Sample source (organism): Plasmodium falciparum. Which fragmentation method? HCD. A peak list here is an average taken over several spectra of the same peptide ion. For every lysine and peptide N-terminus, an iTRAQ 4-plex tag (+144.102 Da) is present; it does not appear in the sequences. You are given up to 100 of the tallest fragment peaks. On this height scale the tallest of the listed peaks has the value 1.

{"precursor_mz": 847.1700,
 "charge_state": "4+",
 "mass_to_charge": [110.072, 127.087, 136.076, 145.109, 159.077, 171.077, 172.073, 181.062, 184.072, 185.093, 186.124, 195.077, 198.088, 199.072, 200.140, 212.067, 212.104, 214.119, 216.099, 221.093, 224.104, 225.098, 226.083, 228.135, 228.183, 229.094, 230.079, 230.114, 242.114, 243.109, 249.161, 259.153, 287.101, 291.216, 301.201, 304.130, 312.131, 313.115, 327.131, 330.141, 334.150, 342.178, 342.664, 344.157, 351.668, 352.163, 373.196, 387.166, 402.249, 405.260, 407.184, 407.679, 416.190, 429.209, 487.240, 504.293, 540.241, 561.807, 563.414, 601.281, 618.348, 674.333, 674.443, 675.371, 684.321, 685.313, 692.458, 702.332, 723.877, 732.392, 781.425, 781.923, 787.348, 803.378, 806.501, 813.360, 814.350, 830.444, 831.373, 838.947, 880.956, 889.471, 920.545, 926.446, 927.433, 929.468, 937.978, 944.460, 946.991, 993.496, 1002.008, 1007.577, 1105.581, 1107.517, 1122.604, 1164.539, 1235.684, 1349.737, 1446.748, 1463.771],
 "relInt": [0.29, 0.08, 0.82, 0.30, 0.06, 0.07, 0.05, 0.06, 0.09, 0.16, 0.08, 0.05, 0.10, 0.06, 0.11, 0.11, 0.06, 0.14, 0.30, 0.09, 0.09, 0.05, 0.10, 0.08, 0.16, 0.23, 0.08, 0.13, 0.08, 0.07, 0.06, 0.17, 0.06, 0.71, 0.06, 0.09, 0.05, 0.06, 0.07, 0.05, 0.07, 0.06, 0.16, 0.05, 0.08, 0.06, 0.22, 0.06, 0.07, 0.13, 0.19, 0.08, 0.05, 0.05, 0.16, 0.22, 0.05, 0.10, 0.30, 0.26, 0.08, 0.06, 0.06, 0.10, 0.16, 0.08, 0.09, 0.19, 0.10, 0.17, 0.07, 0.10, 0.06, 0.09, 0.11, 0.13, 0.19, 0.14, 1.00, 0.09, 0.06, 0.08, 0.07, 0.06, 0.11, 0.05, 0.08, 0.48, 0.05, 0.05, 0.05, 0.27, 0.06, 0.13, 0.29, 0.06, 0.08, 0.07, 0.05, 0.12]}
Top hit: NNNNTEIYGTTQNTNVNNIDSNNEKK
Estimated confidence: confident
Alternative assignments: none close
Calculated mass: 3384.6507 Da; Share of listed intensity explained: 75%; Backbone bonds with an ion: 22 of 25
Matched peaks: immonium Y = 136.076 | tag ion = 145.109 | int GT = 159.077 | int NV-CO = 186.124 | int NT-H2O = 198.088 | int NI-CO = 200.140 | int TQ-H2O = 212.104 | int NV = 214.119 | int NT = 216.099 | int YG = 221.093 | int NI = 228.135 | int NN = 229.094 | int TQ = 230.114 | int QN = 243.109 | b1 = 259.153 | y1 = 291.216 | int NNT-H2O = 312.131 | int NNT = 330.141 | int NNI = 342.178 | int TQN = 344.157 | b2 = 373.196 | int EK = 402.249 | int NTNV = 429.209 | b3 = 487.240 | y6++ = 504.293 | y7++ = 561.807 | y2 = 563.414 | b4 = 601.281 | y8++ = 618.348 | a5 = 674.333 | y3-H2O = 674.443 | y9++ = 675.371 | b5-H2O = 684.321 | b5-H2O 13C = 685.313 | y3 = 692.458 | b5 = 702.332 | y10-NH3++ = 723.877 | y10++ = 732.392 | y11++ = 781.923 | a6 = 803.378 | y4 = 806.501 | b6-H2O = 813.360 | b6-NH3 = 814.350 | b6 = 831.373 | y12++ = 838.947 | y13-NH3++ = 880.956 | y13++ = 889.471 | y5 = 920.545 | b7-H2O = 926.446 | b7-NH3 = 927.433 | y14-NH3++ = 937.978 | b7 = 944.460 | y15-NH3++ = 1002.008 | y6 = 1007.577 | y7-NH3 = 1105.581 | b8 = 1107.517 | y7 = 1122.604 | b9 = 1164.539 | y8 = 1235.684 | y9 = 1349.737 | y10-NH3 = 1446.748 | y10 = 1463.771